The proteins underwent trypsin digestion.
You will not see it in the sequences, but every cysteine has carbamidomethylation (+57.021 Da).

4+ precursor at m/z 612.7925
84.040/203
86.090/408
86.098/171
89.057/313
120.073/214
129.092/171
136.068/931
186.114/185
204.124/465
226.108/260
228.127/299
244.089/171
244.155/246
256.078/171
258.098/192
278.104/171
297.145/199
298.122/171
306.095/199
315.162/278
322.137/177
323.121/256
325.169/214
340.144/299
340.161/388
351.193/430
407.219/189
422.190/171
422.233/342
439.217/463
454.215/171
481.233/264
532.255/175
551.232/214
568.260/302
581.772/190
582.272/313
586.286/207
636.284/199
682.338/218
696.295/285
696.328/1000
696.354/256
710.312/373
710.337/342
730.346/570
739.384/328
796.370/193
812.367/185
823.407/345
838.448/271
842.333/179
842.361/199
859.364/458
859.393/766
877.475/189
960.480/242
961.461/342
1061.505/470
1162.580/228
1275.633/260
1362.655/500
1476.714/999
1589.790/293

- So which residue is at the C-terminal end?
  Lysine, K.

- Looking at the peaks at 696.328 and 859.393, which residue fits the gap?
  The gap is 163.065, which matches tyrosine (Y), residue mass 163.063.

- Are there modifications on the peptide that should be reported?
  Modifications to report: none.

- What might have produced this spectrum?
  - NPQVEQYLNSLTTHLCQAFGK | near certain

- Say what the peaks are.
  696.328,b6
1476.714,y13
859.393,b7
730.346,y13-NH3++
1362.655,y12
1061.505,y9
340.161,b3
823.407,y7
422.233,y4
710.337,y6
568.260,b5
1589.790,y14
315.162,internal LNS
1275.633,y11
960.480,y8
1162.580,y10
551.232,b5-NH3
842.361,b7-NH3
581.772,y10++
86.098,immonium L/I

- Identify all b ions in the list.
  b3, b5, b6 and b7.